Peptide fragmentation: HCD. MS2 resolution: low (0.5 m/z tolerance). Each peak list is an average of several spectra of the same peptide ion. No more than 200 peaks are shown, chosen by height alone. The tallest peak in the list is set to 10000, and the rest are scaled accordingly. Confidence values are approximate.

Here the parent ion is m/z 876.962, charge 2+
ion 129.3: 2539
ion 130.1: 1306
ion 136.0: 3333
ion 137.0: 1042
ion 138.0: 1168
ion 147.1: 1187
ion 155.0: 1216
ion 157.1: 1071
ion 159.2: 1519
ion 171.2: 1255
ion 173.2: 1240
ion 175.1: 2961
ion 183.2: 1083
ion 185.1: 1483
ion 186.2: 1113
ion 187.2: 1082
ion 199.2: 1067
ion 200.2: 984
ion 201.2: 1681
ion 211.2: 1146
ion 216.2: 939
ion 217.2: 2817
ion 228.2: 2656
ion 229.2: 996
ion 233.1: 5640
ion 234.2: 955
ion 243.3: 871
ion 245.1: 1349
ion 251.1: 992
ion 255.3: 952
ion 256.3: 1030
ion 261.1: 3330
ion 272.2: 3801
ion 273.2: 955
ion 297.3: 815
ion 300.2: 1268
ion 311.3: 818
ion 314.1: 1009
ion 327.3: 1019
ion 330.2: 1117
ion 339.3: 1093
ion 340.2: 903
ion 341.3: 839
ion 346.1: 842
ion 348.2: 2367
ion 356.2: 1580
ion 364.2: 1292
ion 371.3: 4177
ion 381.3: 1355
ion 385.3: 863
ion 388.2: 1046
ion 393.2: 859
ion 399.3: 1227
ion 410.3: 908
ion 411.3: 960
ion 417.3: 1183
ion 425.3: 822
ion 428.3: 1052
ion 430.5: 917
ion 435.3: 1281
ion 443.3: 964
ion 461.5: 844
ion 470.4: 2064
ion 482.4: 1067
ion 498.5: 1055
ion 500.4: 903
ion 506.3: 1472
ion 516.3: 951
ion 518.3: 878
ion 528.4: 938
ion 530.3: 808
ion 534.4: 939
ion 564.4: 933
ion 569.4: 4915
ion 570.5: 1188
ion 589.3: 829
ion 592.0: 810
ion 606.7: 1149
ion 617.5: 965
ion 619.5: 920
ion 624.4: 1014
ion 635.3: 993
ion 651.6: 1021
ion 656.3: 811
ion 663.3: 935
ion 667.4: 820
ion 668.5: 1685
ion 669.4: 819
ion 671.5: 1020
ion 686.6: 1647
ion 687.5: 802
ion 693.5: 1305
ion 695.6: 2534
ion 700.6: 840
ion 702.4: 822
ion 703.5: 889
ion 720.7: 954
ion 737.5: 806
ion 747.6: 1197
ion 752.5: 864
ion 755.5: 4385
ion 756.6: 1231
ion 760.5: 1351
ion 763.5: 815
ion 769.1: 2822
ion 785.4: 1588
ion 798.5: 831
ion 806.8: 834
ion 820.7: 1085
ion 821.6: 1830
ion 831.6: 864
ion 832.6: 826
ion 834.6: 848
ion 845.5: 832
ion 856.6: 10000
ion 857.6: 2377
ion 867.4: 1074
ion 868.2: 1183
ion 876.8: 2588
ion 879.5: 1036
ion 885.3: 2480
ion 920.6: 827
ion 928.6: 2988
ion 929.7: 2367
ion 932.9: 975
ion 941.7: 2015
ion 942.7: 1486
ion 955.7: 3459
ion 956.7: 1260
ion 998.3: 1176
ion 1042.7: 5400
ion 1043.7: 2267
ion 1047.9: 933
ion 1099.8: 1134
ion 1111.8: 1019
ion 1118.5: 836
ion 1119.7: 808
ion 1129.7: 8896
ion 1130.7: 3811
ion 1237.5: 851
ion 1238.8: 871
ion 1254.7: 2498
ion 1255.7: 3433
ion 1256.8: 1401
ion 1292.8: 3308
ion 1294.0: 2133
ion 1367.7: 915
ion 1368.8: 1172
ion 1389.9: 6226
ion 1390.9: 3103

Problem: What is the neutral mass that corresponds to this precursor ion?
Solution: That works out to 1751.909 Da: (m/z − 1.00728) × 2.

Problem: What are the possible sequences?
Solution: TDFPYSSVTSVVVVPR
Assignment confidence: 0.99
Alternative assignments: none in contention

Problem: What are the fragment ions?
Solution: y1 +R = 175.1, y2 +P = 272.2, y3 +V = 371.3, y4 +V = 470.4, y5 +V = 569.4, y6 +V = 668.5, y7 +S = 755.5, y8 +T = 856.6, y9 +V = 955.7, y10 +S = 1042.7, y11 +S = 1129.7, y12 +Y = 1292.8, y13 +P = 1389.9, b2 +TD = 217.2, b3 +F = 364.2, b5 +PY = 624.4, b7 +SS = 798.5, y2-NH3 = 255.3, y7-H2O = 737.5, b2-H2O = 199.2, b3-H2O = 346.1, b4-H2O = 443.3, prec-H2O²⁺ = 868.2, Imm-Y = 136.0, y5 iso1 = 570.5, y6 iso1 = 669.4, y7 iso1 = 756.6, y8 iso1 = 857.6, y9 iso1 = 956.7, y10 iso1 = 1043.7, y11 iso1 = 1130.7, y12 iso1 = 1294.0, y13 iso1 = 1390.9

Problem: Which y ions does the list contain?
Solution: y1, y2, y3, y4, y5, y6, y7, y8, y9, y10, y11, y12 and y13.

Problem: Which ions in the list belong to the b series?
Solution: b2, b3, b5 and b7.

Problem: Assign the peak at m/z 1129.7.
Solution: The signal at m/z 1129.7 is annotated y11: the last 11 residues (SSVTSVVVVPR), charge 1+.

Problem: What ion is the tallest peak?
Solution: The peak at m/z 856.6 comes from y8, that is, the last 8 residues (TSVVVVPR), charge 1+.